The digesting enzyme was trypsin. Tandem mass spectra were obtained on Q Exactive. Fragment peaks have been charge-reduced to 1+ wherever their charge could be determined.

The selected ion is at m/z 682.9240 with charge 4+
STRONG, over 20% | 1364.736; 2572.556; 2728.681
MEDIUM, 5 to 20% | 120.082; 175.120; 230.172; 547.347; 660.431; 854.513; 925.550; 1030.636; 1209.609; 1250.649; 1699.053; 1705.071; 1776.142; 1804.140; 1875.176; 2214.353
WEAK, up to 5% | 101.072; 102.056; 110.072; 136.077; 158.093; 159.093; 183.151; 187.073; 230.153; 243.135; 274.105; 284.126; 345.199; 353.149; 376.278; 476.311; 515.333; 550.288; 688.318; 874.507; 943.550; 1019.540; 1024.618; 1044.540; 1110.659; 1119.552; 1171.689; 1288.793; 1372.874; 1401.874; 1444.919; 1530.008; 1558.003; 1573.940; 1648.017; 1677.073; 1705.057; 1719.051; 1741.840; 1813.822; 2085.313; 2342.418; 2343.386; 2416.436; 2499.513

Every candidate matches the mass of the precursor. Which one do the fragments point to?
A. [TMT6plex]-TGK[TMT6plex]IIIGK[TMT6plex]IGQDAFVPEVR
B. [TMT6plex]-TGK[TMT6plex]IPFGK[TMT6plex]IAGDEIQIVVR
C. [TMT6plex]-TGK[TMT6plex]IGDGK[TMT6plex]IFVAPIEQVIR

Option C. Matched fragment ions of the b and y series: 1 for A, 1 for B and 16 for C.

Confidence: 0.99
Fragment annotation: imm(Q) (101.072); imm(E) (102.056); imm(F) (120.082); y1-NH3 (158.093); y1 (175.120); cleaved tag (230.172); y4 (515.333); y7 (854.513); y8 (925.550); y9 (1024.618); b6 (1030.636); y10 (1171.689); b8 (1444.919); a9 (1530.008); b9 (1558.003); a10 (1677.073); y13 (1699.053); b10 (1705.057); a11 (1776.142); b11 (1804.140); b12 (1875.176); b14 (2085.313); b15 (2214.353); b16 (2342.418); precursor (2728.681)